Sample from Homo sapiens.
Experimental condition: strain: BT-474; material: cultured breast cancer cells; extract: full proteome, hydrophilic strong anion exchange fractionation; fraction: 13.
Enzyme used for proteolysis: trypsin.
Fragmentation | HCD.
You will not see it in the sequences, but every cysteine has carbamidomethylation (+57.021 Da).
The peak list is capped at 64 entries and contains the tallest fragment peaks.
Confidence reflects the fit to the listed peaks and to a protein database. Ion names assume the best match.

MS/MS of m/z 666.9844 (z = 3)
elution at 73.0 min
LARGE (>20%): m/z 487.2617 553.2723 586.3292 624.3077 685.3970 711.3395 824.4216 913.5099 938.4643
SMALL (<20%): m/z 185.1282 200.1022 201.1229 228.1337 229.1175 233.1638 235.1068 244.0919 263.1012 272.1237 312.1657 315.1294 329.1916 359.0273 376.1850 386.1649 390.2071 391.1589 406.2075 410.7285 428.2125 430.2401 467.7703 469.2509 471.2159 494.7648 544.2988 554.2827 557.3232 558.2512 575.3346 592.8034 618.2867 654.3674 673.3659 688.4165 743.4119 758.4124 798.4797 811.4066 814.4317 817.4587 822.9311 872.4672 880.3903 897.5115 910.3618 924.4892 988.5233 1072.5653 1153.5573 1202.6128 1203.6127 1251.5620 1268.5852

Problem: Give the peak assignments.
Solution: {"y3 +NTR": 390.2071, "y4 +Y": 553.2723, "y5 +A": 624.3077, "y6 +S": 711.3395, "y7 +L": 824.4216, "y8 +N": 938.4643, "y10 +SQ": 1153.5573, "y11 +D": 1268.5852, "b2 +[+43.0058]-LA": 228.1337, "b4 +QD": 471.2159, "b5 +F": 618.2867, "y11-NH3": 1251.5620, "int. AQD": 315.1294, "int. DFL": 376.1850, "int. QDF": 391.1589}

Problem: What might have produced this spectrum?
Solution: [+43.0058]-LAQDFLDSQNLSAYNTR, very high, 99%

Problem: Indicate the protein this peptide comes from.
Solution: Dipeptidyl peptidase 3 (DPP3, Q9NY33), residues 183 to 199.

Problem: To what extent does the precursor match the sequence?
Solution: Against the calculated m/z of 666.9887, the error is -6.5 ppm.